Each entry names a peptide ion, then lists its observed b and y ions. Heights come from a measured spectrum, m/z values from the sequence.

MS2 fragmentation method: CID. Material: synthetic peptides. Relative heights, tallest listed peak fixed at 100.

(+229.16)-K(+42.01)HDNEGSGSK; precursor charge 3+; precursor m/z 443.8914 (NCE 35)
1) 147.113 [9%] y1
2) 234.145 [7%] y2
3) 269.171 [65%] b2²⁺
4) 282.635 [5%] y6²⁺
5) 291.166 [7%] y3
6) 326.684 [91%] b3²⁺
7) 339.656 [2%] y7²⁺
8) 378.198 [9%] y4
9) 383.706 [47%] b4²⁺
10) 397.170 [12%] y8²⁺
11) 400.276 [28%] b1
12) 435.220 [100%] y5
13) 448.227 [9%] b5²⁺
14) 465.699 [5%] y9²⁺
15) 476.738 [19%] b6²⁺
16) 520.254 [12%] b7²⁺
17) 537.335 [30%] b2
18) 548.765 [35%] b8²⁺
19) 564.262 [30%] y6
20) 592.281 [63%] b9²⁺
21) 652.362 [12%] b3
22) 678.305 [33%] y7
23) 793.332 [28%] y8
24) 895.447 [2%] b5

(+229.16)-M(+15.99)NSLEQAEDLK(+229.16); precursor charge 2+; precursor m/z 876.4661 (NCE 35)
1) 376.276 [14%] y1
2) 489.360 [100%] y2
3) 604.387 [14%] y3
4) 932.525 [14%] y6
5) 1263.572 [57%] b9

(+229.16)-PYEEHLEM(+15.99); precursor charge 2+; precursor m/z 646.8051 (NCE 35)
1) 295.096 [5%] y2
2) 408.180 [6%] y3
3) 443.219 [44%] b5²⁺
4) 490.286 [2%] b2
5) 499.761 [34%] b6²⁺
6) 545.239 [5%] y4
7) 564.282 [100%] b7²⁺
8) 619.329 [13%] b3
9) 674.281 [3%] y5
10) 748.371 [15%] b4
11) 885.430 [29%] b5
12) 998.514 [29%] b6
13) 1127.557 [3%] b7

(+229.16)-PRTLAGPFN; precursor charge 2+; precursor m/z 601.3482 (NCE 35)
1) 280.129 [2%] y2
2) 349.232 [2%] b4²⁺
3) 377.182 [5%] y3
4) 384.750 [3%] b5²⁺
5) 413.261 [7%] b6²⁺
6) 434.203 [7%] y4
7) 461.787 [21%] b7²⁺
8) 483.324 [4%] b2
9) 505.241 [4%] y5
10) 535.321 [100%] b8²⁺
11) 584.372 [14%] b3
12) 618.325 [1%] y6
13) 697.456 [6%] b4
14) 719.372 [1%] y7
15) 768.493 [15%] b5
16) 825.514 [14%] b6
17) 1069.636 [6%] b8

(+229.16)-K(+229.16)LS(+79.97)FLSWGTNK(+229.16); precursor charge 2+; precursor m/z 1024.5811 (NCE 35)
1) 376.276 [33%] y1
2) 461.253 [2%] y6²⁺
3) 490.319 [13%] y2
4) 587.428 [66%] b1
5) 591.366 [12%] y3
6) 648.388 [53%] y4
7) 674.829 [7%] y9²⁺
8) 700.512 [44%] b2
9) 729.402 [2%] b8²⁺
10) 731.371 [3%] y10²⁺
11) 779.925 [2%] b9²⁺
12) 834.467 [60%] y5
13) 836.947 [100%] b10²⁺
14) 867.510 [14%] b3
15) 921.499 [83%] y6
16) 1034.583 [12%] y7
17) 1127.663 [34%] b5
18) 1181.652 [84%] y8
19) 1214.695 [3%] b6
20) 1348.650 [28%] y9
21) 1400.774 [7%] b7
22) 1457.796 [4%] b8
23) 1461.734 [17%] y10
24) 1672.886 [9%] b10

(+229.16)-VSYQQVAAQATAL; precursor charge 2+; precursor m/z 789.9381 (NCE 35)
1) 503.282 [50%] y5
2) 574.320 [25%] y6
3) 645.357 [25%] y7
4) 707.393 [50%] b4
5) 744.425 [25%] y8
6) 934.520 [100%] b6
7) 1005.557 [50%] b7
8) 1076.594 [75%] b8
9) 1204.652 [50%] b9
10) 1275.689 [25%] b10

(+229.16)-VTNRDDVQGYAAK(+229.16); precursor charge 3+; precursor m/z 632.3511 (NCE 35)
1) 329.239 [5%] b1
2) 350.719 [3%] b4²⁺
3) 369.721 [2%] y5²⁺
4) 376.276 [12%] y1
5) 408.232 [11%] b5²⁺
6) 430.286 [7%] b2
7) 447.313 [24%] y2
8) 465.746 [100%] b6²⁺
9) 515.280 [6%] b7²⁺
10) 518.350 [24%] y3
11) 544.329 [4%] b3
12) 579.309 [25%] b8²⁺
13) 598.311 [3%] y9²⁺
14) 607.820 [18%] b9²⁺
15) 676.362 [7%] y10²⁺
16) 681.413 [11%] y4
17) 689.352 [20%] b10²⁺
18) 724.870 [20%] b11²⁺
19) 733.383 [2%] y11²⁺
20) 738.435 [22%] y5
21) 760.389 [10%] b12²⁺
22) 783.907 [21%] y12²⁺
23) 815.457 [3%] b5
24) 866.493 [8%] y6
25) 930.484 [4%] b6
26) 965.562 [30%] y7
27) 1029.553 [2%] b7
28) 1080.589 [5%] y8
29) 1214.633 [1%] b9
30) 1377.696 [1%] b10

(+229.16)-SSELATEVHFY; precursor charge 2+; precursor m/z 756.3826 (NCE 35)
1) 329.150 [3%] y2
2) 466.208 [13%] y3
3) 533.277 [3%] b3
4) 565.277 [7%] y4
5) 592.311 [100%] b9²⁺
6) 646.361 [4%] b4
7) 665.846 [61%] b10²⁺
8) 694.320 [2%] y5
9) 717.398 [6%] b5
10) 795.367 [2%] y6
11) 818.446 [4%] b6
12) 947.488 [29%] b7
13) 979.488 [1%] y8
14) 1046.557 [56%] b8
15) 1183.616 [3%] b9

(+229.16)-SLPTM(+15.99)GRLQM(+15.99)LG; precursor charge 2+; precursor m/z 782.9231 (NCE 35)
1) 317.202 [50%] b1
2) 430.286 [100%] b2
3) 615.347 [17%] b9²⁺
4) 688.865 [33%] b10²⁺
5) 745.407 [50%] b11²⁺
6) 1135.560 [67%] y10